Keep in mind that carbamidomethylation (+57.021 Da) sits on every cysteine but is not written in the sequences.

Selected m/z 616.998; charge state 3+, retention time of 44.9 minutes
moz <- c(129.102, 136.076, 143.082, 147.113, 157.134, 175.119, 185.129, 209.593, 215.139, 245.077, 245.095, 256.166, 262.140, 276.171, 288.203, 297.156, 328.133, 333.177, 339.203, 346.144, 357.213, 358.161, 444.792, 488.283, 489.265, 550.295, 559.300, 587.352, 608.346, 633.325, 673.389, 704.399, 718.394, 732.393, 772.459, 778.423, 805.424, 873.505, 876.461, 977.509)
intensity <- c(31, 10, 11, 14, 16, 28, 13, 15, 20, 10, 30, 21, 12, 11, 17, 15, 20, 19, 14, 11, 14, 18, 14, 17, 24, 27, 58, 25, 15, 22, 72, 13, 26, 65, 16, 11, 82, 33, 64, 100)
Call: FKDEIVPM[Oxidation]TVLAGVADK (confident, 99%)
Modifications: oxidation on M8
Calculated mass: 1847.9703 Da
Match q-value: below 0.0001
Protein match: Acetyl-CoA C-acyltransferase (H16_A1528, Q0KBG1)
Residues: 186-202
Organism: Cupriavidus necator
Observed mass: 1847.972 Da
Order not fixed by the main ion series: F1-K2, D3-I5, P7-M8, L11-A12, G13-V14
Peaks accounted for:
129.102,y1-18
147.113,y1
262.140,y2
276.171,b2
328.133,internal PM[Oxidation]T-18
333.177,y3
346.144,internal PM[Oxidation]T
358.161,internal DEI
489.265,y5
550.295,y11-18^2
559.300,y11^2
633.325,b5
673.389,y7
704.399,a6
732.393,b6
772.459,y8
873.505,y9
Looks chimeric with: AAITASMVAELR (2+, m/z 616.84): b2 143.082, y1 175.119, b3 256.166, y2 288.203, b4 357.213, y4 488.283, y5 587.352, y6 718.394, y7 805.424, y8 876.461, y9 977.509

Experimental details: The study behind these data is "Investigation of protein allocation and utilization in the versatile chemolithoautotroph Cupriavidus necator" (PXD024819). The sample was taken from Cupriavidus necator H16. The sample: strain: H16 (DSM 428); genome: GCA_000009285.2; material: whole cells; setting: chemostat steady state; medium: minimal medium, ammonium limitation (fructose carbon source); dilution rate: 0.25 per hour. The protease used was trypsin. Acquired on Q Exactive HF with HCD.